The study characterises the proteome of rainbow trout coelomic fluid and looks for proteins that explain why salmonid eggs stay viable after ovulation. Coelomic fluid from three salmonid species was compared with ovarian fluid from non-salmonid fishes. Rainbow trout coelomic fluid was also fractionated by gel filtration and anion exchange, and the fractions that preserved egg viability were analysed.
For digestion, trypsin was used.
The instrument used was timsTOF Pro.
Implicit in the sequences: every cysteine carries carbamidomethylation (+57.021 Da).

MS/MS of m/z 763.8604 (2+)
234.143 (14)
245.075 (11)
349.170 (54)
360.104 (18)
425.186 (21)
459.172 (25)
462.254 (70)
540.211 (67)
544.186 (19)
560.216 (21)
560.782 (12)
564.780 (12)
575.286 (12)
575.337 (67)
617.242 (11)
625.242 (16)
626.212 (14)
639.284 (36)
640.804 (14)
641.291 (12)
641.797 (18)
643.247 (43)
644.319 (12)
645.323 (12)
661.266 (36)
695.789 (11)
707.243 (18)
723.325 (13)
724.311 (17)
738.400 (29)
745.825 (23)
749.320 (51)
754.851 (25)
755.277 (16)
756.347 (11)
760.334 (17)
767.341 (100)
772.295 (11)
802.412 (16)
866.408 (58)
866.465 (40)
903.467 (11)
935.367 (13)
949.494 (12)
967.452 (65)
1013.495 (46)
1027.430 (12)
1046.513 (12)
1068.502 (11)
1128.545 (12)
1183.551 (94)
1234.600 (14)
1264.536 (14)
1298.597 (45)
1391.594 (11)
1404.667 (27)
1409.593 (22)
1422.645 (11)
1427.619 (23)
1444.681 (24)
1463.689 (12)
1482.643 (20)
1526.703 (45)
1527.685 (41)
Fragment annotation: 234.14 (y2), 349.17 (y3), 462.25 (y4), 575.34 (y5), 738.40 (y6), 866.47 (y7), 1013.50 (y8), 1298.60 (y11), 949.49 (y8-CH4SO), 1234.60 (y11-CH4SO), 640.80 (y11-H2O²⁺), 641.29 (y11-NH3²⁺), 643.25 (b6-H2O), 772.30 (b7-NH3), 754.85 (prec-H2O²⁺), 1526.70 (prec), 641.80 (y11-NH3²⁺ 13C)
Peptide candidates:
- DLNGNM[Oxidation]QYLLDSK - confident, 99%
Mods: oxidation on M6; Calculated monoisotopic mass: 1525.7083 Da
Probably co-isolated: VDEDTTVQVDM[Oxidation]MK (2+), giving 425.19 (y3), 459.17 (b4), 540.21 (y4), 560.22 (b5), 639.28 (y5), 661.27 (b6), 760.33 (b7), 767.34 (y6), 866.41 (y7), 967.45 (y8), 1068.50 (y9)